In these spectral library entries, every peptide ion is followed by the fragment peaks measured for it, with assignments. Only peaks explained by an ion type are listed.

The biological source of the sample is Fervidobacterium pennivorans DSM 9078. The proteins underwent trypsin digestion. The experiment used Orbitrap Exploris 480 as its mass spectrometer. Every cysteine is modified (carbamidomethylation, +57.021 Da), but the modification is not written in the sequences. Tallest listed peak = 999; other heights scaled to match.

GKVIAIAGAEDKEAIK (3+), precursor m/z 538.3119
129.066(28) internal AG,
129.102(999) y1-H2O,
130.086(123) y1-NH3,
147.112(203) y1,
157.133(211) internal IA-CO,
169.097(67) b2-NH3,
185.128(212) internal IA,
185.163(124) internal VI-CO,
186.123(425) b2,
213.159(126) internal VI,
242.185(45) y2-H2O,
256.165(64) internal AIA,
257.196(44) a3,
260.196(25) y2,
267.181(140) b3-H2O,
284.196(157) internal VIA,
285.192(179) b3,
298.211(49) internal IAI,
331.233(29) y3,
398.277(44) b4,
460.275(34) y4,
469.310(75) b5,
480.751(68) y9++,
516.270(146) y10++,
572.812(72) y11++,
582.396(49) b6,
588.369(55) y5,
608.329(111) y12++,
664.872(70) y13++,
703.401(63) y6,
710.451(26) b8,
714.406(44) y14++,
832.437(83) y7,
903.475(55) y8,
960.496(271) y9,
1031.532(330) y10,
1144.616(63) y11,
1215.655(85) y12
Assignment confidence: 99%

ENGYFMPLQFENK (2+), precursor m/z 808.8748
120.081(595) Imm-F,
129.102(406) y1-H2O,
130.086(75) y1-NH3,
136.076(709) Imm-Y,
147.113(205) y1,
183.149(79) internal PL-CO,
211.143(72) internal PL,
226.082(271) b2-H2O,
244.092(138) b2,
261.156(161) y2,
283.103(219) b3-H2O,
301.115(196) b3,
335.134(79) internal NGY,
339.202(258) internal PLQ,
372.186(74) y3-H2O,
390.199(76) y3,
446.166(208) b4-H2O,
537.269(218) y4,
593.239(75) b5-H2O,
615.313(129) internal PLQFE,
648.303(99) y5-NH3,
665.324(128) y5,
778.411(72) y6,
858.440(139) y7-NH3,
875.462(999) y7,
1006.501(366) y8,
1153.569(270) y9,
1373.662(56) y11
Assignment confidence: 99%

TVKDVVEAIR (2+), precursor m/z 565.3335
173.128(999) a2,
175.119(124) y1,
201.123(505) b2,
343.196(15) internal VKD,
359.242(18) y3,
444.244(14) b4,
456.763(36) y8-NH3++,
465.275(124) y8++,
488.283(37) y4,
587.351(81) y5,
686.419(92) y6,
801.445(202) y7,
929.541(162) y8
Assignment confidence: 99%

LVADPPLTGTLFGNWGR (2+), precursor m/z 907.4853
120.081(90) Imm-F,
159.092(27) Imm-W,
175.119(85) y1,
183.149(192) internal PL-CO,
185.093(39) internal DP-CO,
185.165(334) a2,
195.114(27) internal PP,
211.143(106) internal PL,
213.088(26) internal DP,
213.160(295) b2,
232.140(38) y2,
284.198(56) b3,
286.139(29) internal VAD,
294.183(24) internal PLT-H2O,
308.196(88) internal PPL,
312.192(46) internal PLT,
399.222(85) b4,
409.244(38) internal PPLT,
589.282(63) y5,
650.844(27) y12-H2O++,
651.337(40) y12-NH3++,
659.844(87) y12++,
660.350(103) y12++ 13C,
699.369(78) y13-H2O++,
706.405(23) b7,
708.374(999) y13++,
736.346(154) y6,
849.428(133) y7,
950.486(46) y8,
1007.499(204) y9,
1091.546(25) y10-NH3,
1108.548(285) y10,
1221.646(99) y11,
1318.691(365) y12,
1397.753(30) y13-H2O,
1398.735(38) y13-NH3,
1415.745(475) y13,
1601.823(45) y15
Assignment confidence: 99%